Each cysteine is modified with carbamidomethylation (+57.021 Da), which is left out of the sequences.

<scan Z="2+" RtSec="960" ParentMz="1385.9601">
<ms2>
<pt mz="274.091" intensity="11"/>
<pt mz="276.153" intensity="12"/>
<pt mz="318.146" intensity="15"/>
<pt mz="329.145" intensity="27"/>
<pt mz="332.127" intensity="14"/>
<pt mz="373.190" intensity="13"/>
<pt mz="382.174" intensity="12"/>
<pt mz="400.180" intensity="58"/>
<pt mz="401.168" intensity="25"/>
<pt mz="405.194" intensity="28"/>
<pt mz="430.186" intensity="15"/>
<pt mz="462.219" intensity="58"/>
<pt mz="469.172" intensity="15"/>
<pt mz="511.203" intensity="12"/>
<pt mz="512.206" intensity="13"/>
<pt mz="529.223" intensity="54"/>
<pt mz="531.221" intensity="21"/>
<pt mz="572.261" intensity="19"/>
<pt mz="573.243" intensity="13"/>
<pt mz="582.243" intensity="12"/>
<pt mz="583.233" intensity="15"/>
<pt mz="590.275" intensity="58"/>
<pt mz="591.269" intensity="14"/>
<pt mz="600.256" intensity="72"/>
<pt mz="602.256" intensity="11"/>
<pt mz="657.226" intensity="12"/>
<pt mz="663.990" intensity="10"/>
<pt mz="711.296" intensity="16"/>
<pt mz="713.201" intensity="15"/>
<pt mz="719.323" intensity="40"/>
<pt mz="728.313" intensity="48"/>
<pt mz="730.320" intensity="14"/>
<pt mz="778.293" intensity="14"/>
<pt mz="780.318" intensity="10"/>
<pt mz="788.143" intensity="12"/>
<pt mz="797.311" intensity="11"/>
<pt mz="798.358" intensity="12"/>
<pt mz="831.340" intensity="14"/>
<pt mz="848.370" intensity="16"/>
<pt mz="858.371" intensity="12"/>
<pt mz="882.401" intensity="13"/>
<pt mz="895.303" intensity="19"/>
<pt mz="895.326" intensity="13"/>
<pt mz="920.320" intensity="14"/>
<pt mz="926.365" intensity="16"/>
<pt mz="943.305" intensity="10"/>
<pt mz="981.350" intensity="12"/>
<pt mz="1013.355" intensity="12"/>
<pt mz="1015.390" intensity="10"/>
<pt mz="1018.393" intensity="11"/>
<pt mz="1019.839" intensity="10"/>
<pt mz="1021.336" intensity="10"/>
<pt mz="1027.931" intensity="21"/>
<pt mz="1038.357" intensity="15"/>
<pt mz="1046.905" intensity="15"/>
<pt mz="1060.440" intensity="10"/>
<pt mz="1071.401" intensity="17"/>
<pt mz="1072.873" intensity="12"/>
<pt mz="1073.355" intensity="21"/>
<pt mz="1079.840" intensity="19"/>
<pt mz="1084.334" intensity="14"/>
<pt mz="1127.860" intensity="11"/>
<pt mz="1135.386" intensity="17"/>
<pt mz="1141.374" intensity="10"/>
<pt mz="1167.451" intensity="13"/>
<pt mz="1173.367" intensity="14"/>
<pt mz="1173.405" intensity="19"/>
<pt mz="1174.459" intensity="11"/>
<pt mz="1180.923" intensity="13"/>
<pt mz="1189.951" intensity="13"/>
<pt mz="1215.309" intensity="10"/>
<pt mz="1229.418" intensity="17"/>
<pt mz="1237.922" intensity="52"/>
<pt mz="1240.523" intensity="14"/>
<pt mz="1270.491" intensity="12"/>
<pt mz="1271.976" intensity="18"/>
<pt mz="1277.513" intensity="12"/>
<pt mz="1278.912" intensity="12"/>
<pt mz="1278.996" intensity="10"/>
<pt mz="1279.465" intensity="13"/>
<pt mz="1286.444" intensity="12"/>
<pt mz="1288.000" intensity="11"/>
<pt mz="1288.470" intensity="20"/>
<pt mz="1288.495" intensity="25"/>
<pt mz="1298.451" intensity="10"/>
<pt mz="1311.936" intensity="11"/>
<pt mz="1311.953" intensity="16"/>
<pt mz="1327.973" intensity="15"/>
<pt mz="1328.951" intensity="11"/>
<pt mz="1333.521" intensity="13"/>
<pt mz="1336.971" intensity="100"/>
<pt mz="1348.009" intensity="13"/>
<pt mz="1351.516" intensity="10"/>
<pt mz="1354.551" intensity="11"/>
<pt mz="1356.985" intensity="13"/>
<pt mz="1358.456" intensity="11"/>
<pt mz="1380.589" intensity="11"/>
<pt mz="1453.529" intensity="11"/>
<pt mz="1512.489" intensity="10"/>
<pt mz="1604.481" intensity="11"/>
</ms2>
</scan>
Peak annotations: 276.153 -> y2, 405.194 -> y3, 462.219 -> y4, 590.275 -> y5, 719.323 -> y6, 848.370 -> y7, 1286.444 -> y21 2+, 329.145 -> b3, 400.180 -> b4, 529.223 -> b5, 600.256 -> b6, 728.313 -> b7, 895.326 -> b8, 572.261 -> y5-H2O, 573.243 -> y5-NH3, 831.340 -> y7-NH3, 1060.440 -> y9-H3PO4, 1141.374 -> y9-NH3, 1072.873 -> y18-H3PO4 2+, 382.174 -> b4-H2O, 512.206 -> b5-NH3, 582.243 -> b6-H2O, 583.233 -> b6-NH3, 711.296 -> b7-NH3, 1336.971 -> precursor-H3PO4 2+, 401.168 -> EAEA internal
ID: AQEAEAQS[Phospho]EDDDEDT[Phospho]EEEQGEEK - 99%
Modifications: phosphorylation on S8 and phosphorylation on T15 | Theoretical neutral mass: 2769.9175 Da | Precursor mass error: -4.3 ppm | Protein match: Nucleolar MIF4G domain-containing protein 1 (NOM1, Q5C9Z4) | Organism: Homo sapiens | Precursor neutral mass: 2769.906 Da | Order not fixed by the main ion series: A1-Q2, E9-E16, E22-K23

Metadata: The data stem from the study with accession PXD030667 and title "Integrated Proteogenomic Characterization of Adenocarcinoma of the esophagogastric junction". Sample origin: Homo sapiens. Proteins were subjected to digestion with trypsin. For these measurements the instrument was autoflex.